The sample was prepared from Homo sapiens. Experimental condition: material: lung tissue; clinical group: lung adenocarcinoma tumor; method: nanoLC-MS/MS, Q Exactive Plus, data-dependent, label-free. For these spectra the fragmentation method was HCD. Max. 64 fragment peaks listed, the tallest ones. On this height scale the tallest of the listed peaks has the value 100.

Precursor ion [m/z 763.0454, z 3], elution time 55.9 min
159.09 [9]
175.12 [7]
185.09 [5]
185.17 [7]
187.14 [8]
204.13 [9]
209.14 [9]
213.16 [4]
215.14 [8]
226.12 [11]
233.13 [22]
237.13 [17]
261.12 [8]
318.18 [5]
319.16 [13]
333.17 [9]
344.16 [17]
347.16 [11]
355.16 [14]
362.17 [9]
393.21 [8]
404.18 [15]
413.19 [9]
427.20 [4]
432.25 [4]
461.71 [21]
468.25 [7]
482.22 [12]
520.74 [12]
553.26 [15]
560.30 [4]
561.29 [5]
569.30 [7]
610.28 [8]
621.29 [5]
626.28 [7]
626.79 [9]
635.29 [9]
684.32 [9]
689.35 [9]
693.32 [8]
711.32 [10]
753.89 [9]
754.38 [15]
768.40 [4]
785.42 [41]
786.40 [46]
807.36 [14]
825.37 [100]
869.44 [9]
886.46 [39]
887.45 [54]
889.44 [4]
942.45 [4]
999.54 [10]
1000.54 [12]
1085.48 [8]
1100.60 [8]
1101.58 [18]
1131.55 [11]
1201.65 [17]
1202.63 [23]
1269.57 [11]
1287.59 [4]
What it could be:
- HVNMAGTNPYTTITPQEIN(deam)GK - moderate
- HVNMAGTNPYTTITPQEINGK at M+1 - very low
Protein match: Alpha-actinin-1 (ACTN1, P12814) | Species: Homo sapiens | Precursor neutral mass: 2286.114 Da
Explained peaks for the leading candidate: 204.13 y2 | 319.16 y3 | 432.25 y4 | 561.29 y5 | 689.35 y6 | 786.40 y7 | 887.45 y8 | 1000.54 y9 | 1101.58 y10 | 1202.63 y11 | 237.13 b2 | 482.22 b4 | 553.26 b5 | 610.28 b6 | 711.32 b7 | 825.37 b8 | 413.19 b8(2+) | 461.71 b9(2+) | 1085.48 b10 | 1287.59 b12 | 768.40 y7-18 | 869.44 y8-18 | 333.17 b3-18 | 693.32 b7-18 | 347.16 b7-18(2+) | 807.36 b8-18 | 404.18 b8-18(2+) | 1269.57 b12-18 | 635.29 b12-18(2+) | 209.14 a2 | 187.14 int. TI-28 | 215.14 int. TI | 226.12 int. PQ | 233.13 int. PY-28 | 261.12 int. PY | 344.16 int. AGTN | 355.16 int. PQE | 362.17 int. PYT | 468.25 int. PQEI